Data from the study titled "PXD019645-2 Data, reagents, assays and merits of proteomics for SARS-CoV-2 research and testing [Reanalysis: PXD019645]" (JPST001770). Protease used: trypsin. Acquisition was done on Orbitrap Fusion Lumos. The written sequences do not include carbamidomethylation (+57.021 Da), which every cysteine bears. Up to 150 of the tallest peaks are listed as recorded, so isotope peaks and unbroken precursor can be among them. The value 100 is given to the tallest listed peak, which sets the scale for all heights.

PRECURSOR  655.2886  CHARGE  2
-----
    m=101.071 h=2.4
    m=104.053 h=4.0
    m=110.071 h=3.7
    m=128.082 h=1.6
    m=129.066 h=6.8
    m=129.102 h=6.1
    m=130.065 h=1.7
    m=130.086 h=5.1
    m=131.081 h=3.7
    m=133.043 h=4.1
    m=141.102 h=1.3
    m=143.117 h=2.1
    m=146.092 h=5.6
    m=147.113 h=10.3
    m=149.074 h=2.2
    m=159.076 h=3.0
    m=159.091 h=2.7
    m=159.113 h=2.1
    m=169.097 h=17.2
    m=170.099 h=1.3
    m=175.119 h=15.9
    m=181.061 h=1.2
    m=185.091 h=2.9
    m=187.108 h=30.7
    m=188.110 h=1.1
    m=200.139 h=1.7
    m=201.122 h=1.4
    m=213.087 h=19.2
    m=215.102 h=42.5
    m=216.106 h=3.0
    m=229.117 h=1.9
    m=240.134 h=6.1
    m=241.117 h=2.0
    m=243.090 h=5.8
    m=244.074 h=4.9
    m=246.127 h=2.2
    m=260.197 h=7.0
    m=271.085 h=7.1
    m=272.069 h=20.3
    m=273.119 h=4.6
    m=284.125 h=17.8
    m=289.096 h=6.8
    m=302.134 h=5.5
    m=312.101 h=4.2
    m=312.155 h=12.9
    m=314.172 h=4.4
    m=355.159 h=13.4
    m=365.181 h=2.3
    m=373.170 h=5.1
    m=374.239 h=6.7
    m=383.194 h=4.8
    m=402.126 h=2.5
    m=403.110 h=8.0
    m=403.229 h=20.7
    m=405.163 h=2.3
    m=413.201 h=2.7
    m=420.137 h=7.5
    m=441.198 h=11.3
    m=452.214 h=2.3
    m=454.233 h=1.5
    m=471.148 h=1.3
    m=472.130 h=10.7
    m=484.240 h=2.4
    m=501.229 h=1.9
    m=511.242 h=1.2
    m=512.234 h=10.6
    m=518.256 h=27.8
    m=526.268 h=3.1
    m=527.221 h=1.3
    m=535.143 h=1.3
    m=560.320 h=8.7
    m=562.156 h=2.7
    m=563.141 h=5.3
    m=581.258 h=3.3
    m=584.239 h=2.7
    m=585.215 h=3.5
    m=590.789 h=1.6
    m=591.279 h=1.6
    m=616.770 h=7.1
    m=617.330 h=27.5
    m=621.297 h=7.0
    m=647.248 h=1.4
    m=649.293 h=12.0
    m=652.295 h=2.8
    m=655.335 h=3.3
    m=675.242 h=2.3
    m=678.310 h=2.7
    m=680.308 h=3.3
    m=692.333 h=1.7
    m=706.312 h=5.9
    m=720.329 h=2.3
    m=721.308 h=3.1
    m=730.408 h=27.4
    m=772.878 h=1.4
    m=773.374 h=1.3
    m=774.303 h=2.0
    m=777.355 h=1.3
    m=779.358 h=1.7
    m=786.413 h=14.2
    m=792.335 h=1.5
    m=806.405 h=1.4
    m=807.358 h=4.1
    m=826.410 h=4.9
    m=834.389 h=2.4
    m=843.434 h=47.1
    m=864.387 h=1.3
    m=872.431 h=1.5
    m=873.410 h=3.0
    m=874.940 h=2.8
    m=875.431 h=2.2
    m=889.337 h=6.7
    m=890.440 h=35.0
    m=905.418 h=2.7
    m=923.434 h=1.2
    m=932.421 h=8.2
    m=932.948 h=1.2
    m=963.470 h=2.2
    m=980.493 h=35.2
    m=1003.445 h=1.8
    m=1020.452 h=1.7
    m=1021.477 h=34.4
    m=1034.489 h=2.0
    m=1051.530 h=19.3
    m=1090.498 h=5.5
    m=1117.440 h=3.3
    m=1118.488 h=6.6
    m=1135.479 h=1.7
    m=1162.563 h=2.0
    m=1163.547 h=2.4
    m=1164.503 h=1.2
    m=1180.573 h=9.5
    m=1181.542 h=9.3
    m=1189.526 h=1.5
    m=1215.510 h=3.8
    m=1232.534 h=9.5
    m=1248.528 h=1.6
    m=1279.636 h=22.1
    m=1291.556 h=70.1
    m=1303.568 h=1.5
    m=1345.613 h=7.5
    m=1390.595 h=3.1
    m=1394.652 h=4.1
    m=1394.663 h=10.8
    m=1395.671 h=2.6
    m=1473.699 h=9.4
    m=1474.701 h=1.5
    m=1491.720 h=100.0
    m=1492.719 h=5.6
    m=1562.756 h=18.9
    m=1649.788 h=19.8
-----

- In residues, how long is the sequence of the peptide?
  10 residues long.

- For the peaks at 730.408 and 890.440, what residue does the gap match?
  Spacing 160.032 -> cysteine (C) with carbamidomethylation, residue mass 160.031.

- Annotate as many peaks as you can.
  y7 (890.440), y8 (1021.477), y4 (518.256), y5 (617.330), y6 (730.408), y3 (403.229), b2-NH3 (272.069), y1 (175.119), b3-NH3 (403.110), b3 (420.137), b2-H2O (271.085), b2 (289.096), b7-H2O (889.337), b4-NH3 (563.141), y2-NH3 (273.119), imm C(cam) (133.043), imm M (104.053), b9-H2O (1117.440), y7-NH3 (873.410), b4-H2O (562.156), b3-H2O (402.126), a1 (101.071), internal MCL (405.163), b5-H2O (675.242), b6-H2O (774.303), y4-NH3 (501.229), y7-H2O (872.431), y8++ (511.242)

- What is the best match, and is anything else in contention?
  QCMCLVDLDR
Confidence: 0.99
Lower-ranked matches: nothing close

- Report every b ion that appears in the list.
  b2 and b3.

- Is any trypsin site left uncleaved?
  No site was missed.